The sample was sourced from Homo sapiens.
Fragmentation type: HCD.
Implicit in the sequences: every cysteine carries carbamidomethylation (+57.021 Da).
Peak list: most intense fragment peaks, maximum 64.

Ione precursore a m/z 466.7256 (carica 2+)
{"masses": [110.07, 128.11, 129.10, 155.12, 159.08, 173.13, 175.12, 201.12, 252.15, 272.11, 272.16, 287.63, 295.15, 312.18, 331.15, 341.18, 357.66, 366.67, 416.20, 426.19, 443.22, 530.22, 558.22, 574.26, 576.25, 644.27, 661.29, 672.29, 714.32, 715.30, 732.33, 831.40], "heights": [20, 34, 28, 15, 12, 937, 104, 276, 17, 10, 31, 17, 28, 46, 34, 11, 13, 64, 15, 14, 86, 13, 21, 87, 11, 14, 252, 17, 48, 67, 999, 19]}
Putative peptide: TVASMMHR
P(correct): 0.99
Elemental formula: C37H65N13O11S2; Error: -0.2 ppm
Peak labels: 110.07 immonium H, 159.08 internal AS, 173.13 a2, 175.12 y1, 201.12 b2, 272.16 b3, 287.63 y4^2+, 295.15 y2-NH3, 312.18 y2, 331.15 y5^2+, 341.18 b4-H2O, 357.66 y6-H2O^2+, 366.67 y6^2+, 416.20 y7^2+, 426.19 y3-NH3, 443.22 y3, 574.26 y4, 644.27 y5-NH3, 661.29 y5, 714.32 y6-H2O, 715.30 y6-NH3, 732.33 y6, 831.40 y7